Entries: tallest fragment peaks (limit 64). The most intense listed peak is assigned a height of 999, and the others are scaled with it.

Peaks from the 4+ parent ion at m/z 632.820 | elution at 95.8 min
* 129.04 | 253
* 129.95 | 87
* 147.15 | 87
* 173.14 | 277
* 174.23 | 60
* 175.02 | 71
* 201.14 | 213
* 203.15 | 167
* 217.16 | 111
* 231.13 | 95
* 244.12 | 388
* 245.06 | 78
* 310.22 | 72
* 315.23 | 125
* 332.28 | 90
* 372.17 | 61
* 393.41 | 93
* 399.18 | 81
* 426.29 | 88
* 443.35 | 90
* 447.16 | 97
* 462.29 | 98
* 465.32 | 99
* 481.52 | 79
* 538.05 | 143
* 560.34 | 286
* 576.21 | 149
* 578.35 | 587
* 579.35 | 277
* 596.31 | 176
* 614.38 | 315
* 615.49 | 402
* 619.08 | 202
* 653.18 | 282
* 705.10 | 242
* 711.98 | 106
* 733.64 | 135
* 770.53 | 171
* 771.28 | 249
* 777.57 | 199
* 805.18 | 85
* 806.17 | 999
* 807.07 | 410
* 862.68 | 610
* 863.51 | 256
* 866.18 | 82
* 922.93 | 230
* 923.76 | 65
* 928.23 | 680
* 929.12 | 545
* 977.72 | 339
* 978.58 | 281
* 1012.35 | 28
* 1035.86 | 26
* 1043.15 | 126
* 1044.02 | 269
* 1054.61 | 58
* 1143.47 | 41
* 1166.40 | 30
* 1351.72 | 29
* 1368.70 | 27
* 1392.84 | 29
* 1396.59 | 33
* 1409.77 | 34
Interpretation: AGDSLMVMIAMK[+226.0776]MEHTIKAPK (strong)
Monoisotopic mass: 2527.2493 Da; Matched intensity: 38%; Bonds covered: 14 of 20; Taxon: Mus musculus; Precursor neutral mass: 2527.251 Da
Marked peaks: 806.17 (y12++) | 928.23 (y14++) | 862.68 (y13++) | 244.12 (y2+ or b3+) | 977.72 (y15++) | 129.04 (b2+) | 705.10 (y10++) | 770.53 (y11++) | 733.64 (y17+++) | 1043.15 (y16++) | 315.23 (y3+) | 462.29 (y8++) | 443.35 (y4+) | 426.29 (y4-NH3+ or b5-H2O+) | 147.15 (y1+) | 805.18 (b8+) | 1054.61 (y9+)

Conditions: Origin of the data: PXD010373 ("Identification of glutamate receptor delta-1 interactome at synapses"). The sample was obtained from Mus musculus. The protease here was trypsin. Instrument: Orbitrap Fusion Lumos; fragmentation: HCD. MS2 resolution: low (0.5 m/z tolerance).